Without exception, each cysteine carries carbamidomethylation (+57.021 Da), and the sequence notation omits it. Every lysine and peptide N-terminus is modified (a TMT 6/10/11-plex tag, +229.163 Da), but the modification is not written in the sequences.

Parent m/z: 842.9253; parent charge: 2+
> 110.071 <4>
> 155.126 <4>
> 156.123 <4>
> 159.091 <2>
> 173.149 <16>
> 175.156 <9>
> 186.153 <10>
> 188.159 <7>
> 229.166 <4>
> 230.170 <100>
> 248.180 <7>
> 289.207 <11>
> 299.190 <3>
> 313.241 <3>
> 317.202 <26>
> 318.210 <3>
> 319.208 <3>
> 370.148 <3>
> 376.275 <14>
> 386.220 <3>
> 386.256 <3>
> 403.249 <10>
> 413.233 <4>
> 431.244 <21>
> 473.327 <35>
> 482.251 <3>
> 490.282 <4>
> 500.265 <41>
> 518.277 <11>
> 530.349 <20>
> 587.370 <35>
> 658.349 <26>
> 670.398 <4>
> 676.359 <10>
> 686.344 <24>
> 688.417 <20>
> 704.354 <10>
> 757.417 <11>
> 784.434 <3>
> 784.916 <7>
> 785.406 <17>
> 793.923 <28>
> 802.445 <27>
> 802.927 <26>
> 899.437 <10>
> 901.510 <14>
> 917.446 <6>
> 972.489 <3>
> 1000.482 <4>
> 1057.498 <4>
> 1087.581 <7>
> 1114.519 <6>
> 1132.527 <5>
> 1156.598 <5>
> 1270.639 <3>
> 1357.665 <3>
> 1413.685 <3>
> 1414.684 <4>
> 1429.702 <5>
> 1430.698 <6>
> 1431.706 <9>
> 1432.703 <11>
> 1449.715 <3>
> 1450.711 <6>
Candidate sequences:
1. SNS(ph)WVNTGGPK [0.95]
Mods: phosphorylation on S3 | Molecular formula: C65[13C]8H116N17[15N]2O24P | Theoretical neutral mass: 1683.8387 Da | Precursor mass error: -1.6 ppm | Explained intensity: 51% | Taxon: Homo sapiens
Ion assignments: W immonium at 159.091 | tag ion at 230.170 | a1 at 289.207 | b1 at 317.202 | y1 at 376.275 | a2 at 403.249 | b2-H2O at 413.233 | b2 at 431.244 | y2 at 473.327 | b3-H3PO4 at 500.265 | y3 at 530.349 | y4 at 587.370 | b4-H3PO4 at 686.344 | y5 at 688.417 | b5-H3PO4 at 785.406

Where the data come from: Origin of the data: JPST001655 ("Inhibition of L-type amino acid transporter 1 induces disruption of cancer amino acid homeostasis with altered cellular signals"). The origin of the sample is Homo sapiens. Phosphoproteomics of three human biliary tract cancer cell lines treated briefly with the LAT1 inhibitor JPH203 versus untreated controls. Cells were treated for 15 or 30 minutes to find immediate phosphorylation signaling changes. The sample: material: biliary tract cancer cells; strain: KKU-100; time: 15 min; extract: Fe(III)-IMAC phosphopeptide enrichment. The proteins underwent trypsin digestion. The data come from Q Exactive.